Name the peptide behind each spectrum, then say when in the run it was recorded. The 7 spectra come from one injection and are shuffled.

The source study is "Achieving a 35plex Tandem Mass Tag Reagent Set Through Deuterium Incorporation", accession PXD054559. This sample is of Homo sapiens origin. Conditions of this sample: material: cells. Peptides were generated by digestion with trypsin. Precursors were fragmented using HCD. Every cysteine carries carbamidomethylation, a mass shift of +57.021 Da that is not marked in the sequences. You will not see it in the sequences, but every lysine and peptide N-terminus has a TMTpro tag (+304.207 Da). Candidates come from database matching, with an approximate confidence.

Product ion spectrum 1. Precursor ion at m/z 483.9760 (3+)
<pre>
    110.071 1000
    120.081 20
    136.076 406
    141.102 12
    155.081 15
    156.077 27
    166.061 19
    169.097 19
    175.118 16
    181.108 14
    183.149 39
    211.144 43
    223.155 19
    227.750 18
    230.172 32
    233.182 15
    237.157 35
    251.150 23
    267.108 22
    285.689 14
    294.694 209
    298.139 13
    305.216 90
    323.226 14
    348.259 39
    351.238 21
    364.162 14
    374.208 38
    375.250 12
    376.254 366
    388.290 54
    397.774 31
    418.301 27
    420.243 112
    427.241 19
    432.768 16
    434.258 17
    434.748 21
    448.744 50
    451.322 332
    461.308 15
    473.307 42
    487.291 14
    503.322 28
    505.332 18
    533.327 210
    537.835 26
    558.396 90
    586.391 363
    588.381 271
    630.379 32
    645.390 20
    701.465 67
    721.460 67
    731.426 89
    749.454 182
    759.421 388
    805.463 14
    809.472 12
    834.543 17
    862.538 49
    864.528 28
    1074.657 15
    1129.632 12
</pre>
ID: APIYLHK (99%)
Peak assignments:
<pre>
    110.071 1000 imm. H
    120.081 20 unknown
    136.076 406 imm. Y
    141.102 12 unknown
    155.081 15 unknown
    156.077 27 unknown
    166.061 19 unknown
    169.097 19 unknown
    175.118 16 unknown
    181.108 14 unknown
    183.149 39 internal PI-CO
    211.144 43 internal PI
    223.155 19 internal LH-CO
    227.750 18 unknown
    230.172 32 unknown
    233.182 15 unknown
    237.157 35 unknown
    251.150 23 internal LH
    267.108 22 unknown
    285.689 14 unknown
    294.694 209 y(2)^2
    298.139 13 unknown
    305.216 90 whole tag
    323.226 14 unknown
    348.259 39 a(1)
    351.238 21 y(3)^2
    364.162 14 unknown
    374.208 38 internal PIY
    375.250 12 unknown
    376.254 366 b(1)
    388.290 54 unknown
    397.774 31 unknown
    418.301 27 unknown
    420.243 112 unknown
    427.241 19 unknown
    432.768 16 y(4)^2
    434.258 17 unknown
    434.748 21 unknown
    448.744 50 unknown
    451.322 332 y(1)
    461.308 15 unknown
    473.307 42 b(2)
    487.291 14 internal PIYL
    503.322 28 unknown
    505.332 18 unknown
    533.327 210 unknown
    537.835 26 y(6)^2
    558.396 90 a(3)
    586.391 363 b(3)
    588.381 271 y(2)
    630.379 32 unknown
    645.390 20 unknown
    701.465 67 y(3)
    721.460 67 a(4)
    731.426 89 unknown
    749.454 182 b(4)
    759.421 388 unknown
    805.463 14 unknown
    809.472 12 unknown
    834.543 17 a(5)
    862.538 49 b(5)
    864.528 28 y(4)
    1074.657 15 unknown
    1129.632 12 unknown
</pre>
Retention time: 38.8 min

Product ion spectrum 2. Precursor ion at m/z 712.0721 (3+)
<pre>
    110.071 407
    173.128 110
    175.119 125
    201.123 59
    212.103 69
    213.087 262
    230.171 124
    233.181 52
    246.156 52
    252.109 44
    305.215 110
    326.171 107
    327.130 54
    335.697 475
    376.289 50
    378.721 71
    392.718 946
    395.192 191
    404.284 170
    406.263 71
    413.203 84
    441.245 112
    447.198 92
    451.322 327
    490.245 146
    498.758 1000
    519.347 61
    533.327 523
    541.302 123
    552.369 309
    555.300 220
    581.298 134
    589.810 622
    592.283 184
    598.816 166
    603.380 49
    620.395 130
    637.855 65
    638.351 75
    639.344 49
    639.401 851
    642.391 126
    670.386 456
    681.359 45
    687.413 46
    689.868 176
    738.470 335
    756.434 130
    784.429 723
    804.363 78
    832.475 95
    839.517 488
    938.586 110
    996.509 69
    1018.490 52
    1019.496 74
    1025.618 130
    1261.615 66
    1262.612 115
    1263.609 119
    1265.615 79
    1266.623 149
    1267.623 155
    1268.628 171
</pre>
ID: VEHNPDLSVTVSTK (99%)
Peak assignments:
<pre>
    110.071 407 imm. H
    173.128 110 internal LS-CO
    175.119 125 unknown
    201.123 59 internal LS
    212.103 69 internal NP
    213.087 262 internal PD
    230.171 124 unknown
    233.181 52 unknown
    246.156 52 unknown
    252.109 44 internal HN
    305.215 110 whole tag
    326.171 107 internal PDL
    327.130 54 internal NPD
    335.697 475 b(3)^2
    376.289 50 a(1)
    378.721 71 unknown
    392.718 946 b(4)^2
    395.192 191 unknown
    404.284 170 b(1)
    406.263 71 unknown
    413.203 84 internal PDLS
    441.245 112 b(5)^2
    447.198 92 unknown
    451.322 327 y(1)
    490.245 146 b(6)-NH3^2
    498.758 1000 b(6)^2
    519.347 61 unknown
    533.327 523 b(2)
    541.302 123 unknown
    552.369 309 y(2)
    555.300 220 b(7)^2
    581.298 134 unknown
    589.810 622 b(8)-H2O^2
    592.283 184 unknown
    598.816 166 b(8)^2
    603.380 49 unknown
    620.395 130 unknown
    637.855 65 unknown
    638.351 75 unknown
    639.344 49 b(9)-H2O^2
    639.401 851 y(3)
    642.391 126 a(3)
    670.386 456 b(3)
    681.359 45 unknown
    687.413 46 unknown
    689.868 176 b(10)-H2O^2
    738.470 335 y(4)
    756.434 130 a(4)
    784.429 723 b(4)
    804.363 78 unknown
    832.475 95 unknown
    839.517 488 y(5)
    938.586 110 y(6)
    996.509 69 b(6)
    1018.490 52 unknown
    1019.496 74 unknown
    1025.618 130 y(7)
    1261.615 66 unknown
    1262.612 115 unknown
    1263.609 119 unknown
    1265.615 79 unknown
    1266.623 149 unknown
    1267.623 155 unknown
    1268.628 171 unknown
</pre>
Retention time: 39.6 min

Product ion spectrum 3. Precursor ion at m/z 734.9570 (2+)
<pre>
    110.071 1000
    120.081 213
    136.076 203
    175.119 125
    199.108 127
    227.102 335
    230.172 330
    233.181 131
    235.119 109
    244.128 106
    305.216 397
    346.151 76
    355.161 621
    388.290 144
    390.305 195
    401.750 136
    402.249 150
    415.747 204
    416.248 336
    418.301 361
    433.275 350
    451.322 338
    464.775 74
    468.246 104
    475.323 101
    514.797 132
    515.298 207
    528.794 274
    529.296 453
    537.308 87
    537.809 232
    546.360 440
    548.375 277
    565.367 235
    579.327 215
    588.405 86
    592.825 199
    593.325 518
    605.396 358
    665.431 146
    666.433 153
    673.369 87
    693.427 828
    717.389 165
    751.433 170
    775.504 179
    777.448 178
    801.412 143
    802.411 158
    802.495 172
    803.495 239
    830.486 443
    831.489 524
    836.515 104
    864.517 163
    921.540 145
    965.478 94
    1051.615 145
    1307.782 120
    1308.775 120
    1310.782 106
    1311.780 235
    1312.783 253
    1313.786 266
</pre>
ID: IFEGLGPK (99%)
Peak assignments:
<pre>
    110.071 1000 unknown
    120.081 213 imm. F
    136.076 203 unknown
    175.119 125 unknown
    199.108 127 unknown
    227.102 335 unknown
    230.172 330 unknown
    233.181 131 unknown
    235.119 109 unknown
    244.128 106 unknown
    305.216 397 whole tag
    346.151 76 unknown
    355.161 621 unknown
    388.290 144 unknown
    390.305 195 a(1)
    401.750 136 unknown
    402.249 150 unknown
    415.747 204 unknown
    416.248 336 unknown
    418.301 361 b(1)
    433.275 350 unknown
    451.322 338 y(1)
    464.775 74 unknown
    468.246 104 unknown
    475.323 101 unknown
    514.797 132 unknown
    515.298 207 unknown
    528.794 274 unknown
    529.296 453 unknown
    537.308 87 unknown
    537.809 232 unknown
    546.360 440 unknown
    548.375 277 y(2)
    565.367 235 b(2)
    579.327 215 unknown
    588.405 86 unknown
    592.825 199 unknown
    593.325 518 unknown
    605.396 358 y(3)
    665.431 146 unknown
    666.433 153 unknown
    673.369 87 unknown
    693.427 828 unknown
    717.389 165 unknown
    751.433 170 b(4)
    775.504 179 y(5)
    777.448 178 unknown
    801.412 143 unknown
    802.411 158 unknown
    802.495 172 unknown
    803.495 239 unknown
    830.486 443 unknown
    831.489 524 unknown
    836.515 104 unknown
    864.517 163 b(5)
    921.540 145 b(6)
    965.478 94 unknown
    1051.615 145 y(7)
    1307.782 120 unknown
    1308.775 120 unknown
    1310.782 106 unknown
    1311.780 235 unknown
    1312.783 253 unknown
    1313.786 266 unknown
</pre>
Retention time: 64.9 min

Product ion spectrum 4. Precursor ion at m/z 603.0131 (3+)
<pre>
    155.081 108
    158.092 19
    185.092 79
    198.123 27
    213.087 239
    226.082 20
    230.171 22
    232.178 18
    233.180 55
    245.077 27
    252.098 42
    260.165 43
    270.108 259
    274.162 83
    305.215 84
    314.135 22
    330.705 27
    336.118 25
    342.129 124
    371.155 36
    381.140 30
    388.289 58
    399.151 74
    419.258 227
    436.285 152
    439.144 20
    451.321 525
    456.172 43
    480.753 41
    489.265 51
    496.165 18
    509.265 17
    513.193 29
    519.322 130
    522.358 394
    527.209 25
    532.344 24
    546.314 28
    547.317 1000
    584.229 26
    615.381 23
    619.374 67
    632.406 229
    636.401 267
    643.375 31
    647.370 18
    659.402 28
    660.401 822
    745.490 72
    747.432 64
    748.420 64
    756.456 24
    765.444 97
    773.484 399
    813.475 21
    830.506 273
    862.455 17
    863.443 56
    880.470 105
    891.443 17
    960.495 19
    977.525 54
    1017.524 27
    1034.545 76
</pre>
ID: NQLLGPDENAK (99%)
Peak assignments:
<pre>
    155.081 108 internal GP
    158.092 19 unknown
    185.092 79 internal PD-CO
    198.123 27 unknown
    213.087 239 internal PD
    226.082 20 unknown
    230.171 22 unknown
    232.178 18 unknown
    233.180 55 unknown
    245.077 27 internal DE
    252.098 42 unknown
    260.165 43 unknown
    270.108 259 internal GPD
    274.162 83 unknown
    305.215 84 whole tag
    314.135 22 unknown
    330.705 27 unknown
    336.118 25 unknown
    342.129 124 internal PDE
    371.155 36 unknown
    381.140 30 unknown
    388.289 58 unknown
    399.151 74 internal GPDE
    419.258 227 b(1)
    436.285 152 unknown
    439.144 20 unknown
    451.321 525 y(1)
    456.172 43 internal PDEN
    480.753 41 y(6)-NH3^2
    489.265 51 y(6)^2
    496.165 18 unknown
    509.265 17 y(7)-NH3^2
    513.193 29 unknown
    519.322 130 a(2)
    522.358 394 y(2)
    527.209 25 internal PDENA
    532.344 24 unknown
    546.314 28 unknown
    547.317 1000 b(2)
    584.229 26 unknown
    615.381 23 unknown
    619.374 67 y(3)-NH3
    632.406 229 a(3)
    636.401 267 y(3)
    643.375 31 b(3)-NH3
    647.370 18 unknown
    659.402 28 unknown
    660.401 822 b(3)
    745.490 72 a(4)
    747.432 64 y(4)-H2O
    748.420 64 y(4)-NH3
    756.456 24 b(4)-NH3
    765.444 97 y(4)
    773.484 399 b(4)
    813.475 21 b(5)-NH3
    830.506 273 b(5)
    862.455 17 y(5)-H2O
    863.443 56 y(5)-NH3
    880.470 105 y(5)
    891.443 17 unknown
    960.495 19 y(6)-NH3
    977.525 54 y(6)
    1017.524 27 y(7)-NH3
    1034.545 76 y(7)
</pre>
Retention time: 34.6 min

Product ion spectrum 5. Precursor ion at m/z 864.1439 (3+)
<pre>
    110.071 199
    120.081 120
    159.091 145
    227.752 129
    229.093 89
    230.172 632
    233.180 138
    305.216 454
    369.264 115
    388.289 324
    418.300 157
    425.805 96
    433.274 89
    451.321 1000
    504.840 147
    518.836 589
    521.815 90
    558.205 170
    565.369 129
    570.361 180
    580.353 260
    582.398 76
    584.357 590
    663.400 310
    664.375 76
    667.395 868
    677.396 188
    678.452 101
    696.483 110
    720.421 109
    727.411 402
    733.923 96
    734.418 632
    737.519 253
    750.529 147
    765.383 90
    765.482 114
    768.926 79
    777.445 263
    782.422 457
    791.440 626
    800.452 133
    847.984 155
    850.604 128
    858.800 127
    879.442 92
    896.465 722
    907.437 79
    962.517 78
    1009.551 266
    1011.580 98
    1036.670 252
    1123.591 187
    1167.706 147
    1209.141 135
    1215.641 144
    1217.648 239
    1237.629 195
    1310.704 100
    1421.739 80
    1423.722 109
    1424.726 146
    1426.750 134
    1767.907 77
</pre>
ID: KLGEMWNNLNDSEK (99%)
Peak assignments:
<pre>
    110.071 199 unknown
    120.081 120 unknown
    159.091 145 imm. W
    227.752 129 unknown
    229.093 89 internal NN
    230.172 632 unknown
    233.180 138 unknown
    305.216 454 whole tag
    369.264 115 b(1)^2
    388.289 324 unknown
    418.300 157 unknown
    425.805 96 b(2)^2
    433.274 89 unknown
    451.321 1000 y(1)
    504.840 147 unknown
    518.836 589 b(4)^2
    521.815 90 unknown
    558.205 170 unknown
    565.369 129 unknown
    570.361 180 unknown
    580.353 260 unknown
    582.398 76 unknown
    584.357 590 b(5)^2
    663.400 310 unknown
    664.375 76 unknown
    667.395 868 y(3)
    677.396 188 b(6)^2
    678.452 101 unknown
    696.483 110 unknown
    720.421 109 unknown
    727.411 402 unknown
    733.923 96 unknown
    734.418 632 b(7)^2
    737.519 253 b(1)
    750.529 147 unknown
    765.383 90 unknown
    765.482 114 unknown
    768.926 79 unknown
    777.445 263 unknown
    782.422 457 y(4)
    791.440 626 b(8)^2
    800.452 133 unknown
    847.984 155 b(9)^2
    850.604 128 b(2)
    858.800 127 unknown
    879.442 92 y(5)-NH3
    896.465 722 y(5)
    907.437 79 unknown
    962.517 78 b(11)^2
    1009.551 266 y(6)
    1011.580 98 unknown
    1036.670 252 b(4)
    1123.591 187 y(7)
    1167.706 147 b(5)
    1209.141 135 unknown
    1215.641 144 unknown
    1217.648 239 unknown
    1237.629 195 y(8)
    1310.704 100 unknown
    1421.739 80 unknown
    1423.722 109 y(9)
    1424.726 146 y(9) M+1
    1426.750 134 unknown
    1767.907 77 unknown
</pre>
Retention time: 62.3 min

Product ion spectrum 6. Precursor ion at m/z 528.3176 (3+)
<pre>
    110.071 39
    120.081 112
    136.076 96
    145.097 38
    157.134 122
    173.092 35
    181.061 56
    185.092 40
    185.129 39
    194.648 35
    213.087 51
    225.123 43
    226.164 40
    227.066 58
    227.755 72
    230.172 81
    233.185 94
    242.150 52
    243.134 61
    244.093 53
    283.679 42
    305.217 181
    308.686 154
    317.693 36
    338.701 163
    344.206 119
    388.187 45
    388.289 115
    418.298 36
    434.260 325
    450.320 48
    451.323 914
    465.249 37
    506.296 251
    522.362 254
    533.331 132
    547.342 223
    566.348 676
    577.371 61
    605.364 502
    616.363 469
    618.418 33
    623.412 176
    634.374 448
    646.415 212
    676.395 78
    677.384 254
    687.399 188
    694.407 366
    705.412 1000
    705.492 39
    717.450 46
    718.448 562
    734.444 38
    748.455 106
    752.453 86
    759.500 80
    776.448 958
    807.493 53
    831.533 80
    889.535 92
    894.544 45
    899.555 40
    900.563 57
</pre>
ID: ELSAALQDK (99%)
Peak assignments:
<pre>
    110.071 39 unknown
    120.081 112 unknown
    136.076 96 unknown
    145.097 38 unknown
    157.134 122 internal AL-CO
    173.092 35 unknown
    181.061 56 unknown
    185.092 40 unknown
    185.129 39 internal AL
    194.648 35 unknown
    213.087 51 unknown
    225.123 43 unknown
    226.164 40 y(1)^2
    227.066 58 unknown
    227.755 72 unknown
    230.172 81 unknown
    233.185 94 unknown
    242.150 52 internal LQ
    243.134 61 unknown
    244.093 53 internal QD
    283.679 42 y(2)^2
    305.217 181 whole tag
    308.686 154 unknown
    317.693 36 unknown
    338.701 163 y(3)-H2O^2
    344.206 119 unknown
    388.187 45 unknown
    388.289 115 unknown
    418.298 36 unknown
    434.260 325 b(1)
    450.320 48 unknown
    451.323 914 y(1)
    465.249 37 unknown
    506.296 251 unknown
    522.362 254 unknown
    533.331 132 unknown
    547.342 223 b(2)
    566.348 676 y(2)
    577.371 61 unknown
    605.364 502 unknown
    616.363 469 b(3)-H2O
    618.418 33 unknown
    623.412 176 unknown
    634.374 448 b(3)
    646.415 212 unknown
    676.395 78 y(3)-H2O
    677.384 254 y(3)-NH3
    687.399 188 b(4)-H2O
    694.407 366 y(3)
    705.412 1000 b(4)
    705.492 39 unknown
    717.450 46 unknown
    718.448 562 unknown
    734.444 38 unknown
    748.455 106 a(5)
    752.453 86 unknown
    759.500 80 unknown
    776.448 958 b(5)
    807.493 53 y(4)
    831.533 80 unknown
    889.535 92 b(6)
    894.544 45 unknown
    899.555 40 unknown
    900.563 57 unknown
</pre>
Retention time: 47.4 min

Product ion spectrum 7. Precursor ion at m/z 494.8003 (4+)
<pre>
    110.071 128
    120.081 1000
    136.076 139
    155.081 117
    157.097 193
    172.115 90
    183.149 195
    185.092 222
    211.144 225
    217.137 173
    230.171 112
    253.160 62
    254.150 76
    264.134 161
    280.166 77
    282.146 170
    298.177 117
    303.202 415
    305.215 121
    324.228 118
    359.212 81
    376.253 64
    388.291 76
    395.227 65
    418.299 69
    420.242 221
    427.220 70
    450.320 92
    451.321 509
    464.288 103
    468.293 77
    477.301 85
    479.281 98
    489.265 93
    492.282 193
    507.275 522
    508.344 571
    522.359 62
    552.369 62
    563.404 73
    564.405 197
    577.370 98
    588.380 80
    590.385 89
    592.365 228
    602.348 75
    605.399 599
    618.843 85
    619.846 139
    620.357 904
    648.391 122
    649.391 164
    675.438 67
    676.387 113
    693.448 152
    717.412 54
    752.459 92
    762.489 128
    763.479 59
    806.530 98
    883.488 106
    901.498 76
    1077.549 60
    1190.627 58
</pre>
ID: DSLPPSPLLFPGK (99%)
Peak assignments:
<pre>
    110.071 128 unknown
    120.081 1000 imm. F
    136.076 139 unknown
    155.081 117 internal PG
    157.097 193 internal PS-CO
    172.115 90 unknown
    183.149 195 internal LP-CO
    185.092 222 internal PS
    211.144 225 internal LP
    217.137 173 unknown
    230.171 112 unknown
    253.160 62 unknown
    254.150 76 unknown
    264.134 161 internal PPS-H2O
    280.166 77 internal SLP-H2O
    282.146 170 internal PPS
    298.177 117 internal SLP
    303.202 415 y(3)^2
    305.215 121 whole tag
    324.228 118 internal PLL
    359.212 81 unknown
    376.253 64 unknown
    388.291 76 unknown
    395.227 65 internal SLPP
    418.299 69 unknown
    420.242 221 b(1)
    427.220 70 unknown
    450.320 92 unknown
    451.321 509 y(1)
    464.288 103 unknown
    468.293 77 unknown
    477.301 85 unknown
    479.281 98 a(2)
    489.265 93 b(2)-H2O
    492.282 193 internal PPSPL
    507.275 522 b(2)
    508.344 571 y(2)
    522.359 62 unknown
    552.369 62 unknown
    563.404 73 unknown
    564.405 197 unknown
    577.370 98 unknown
    588.380 80 unknown
    590.385 89 unknown
    592.365 228 a(3)
    602.348 75 b(3)-H2O
    605.399 599 y(3)
    618.843 85 unknown
    619.846 139 unknown
    620.357 904 b(3)
    648.391 122 unknown
    649.391 164 unknown
    675.438 67 unknown
    676.387 113 unknown
    693.448 152 unknown
    717.412 54 b(4)
    752.459 92 y(4)
    762.489 128 unknown
    763.479 59 unknown
    806.530 98 unknown
    883.488 106 b(6)-H2O
    901.498 76 b(6)
    1077.549 60 unknown
    1190.627 58 unknown
</pre>
Retention time: 84.6 min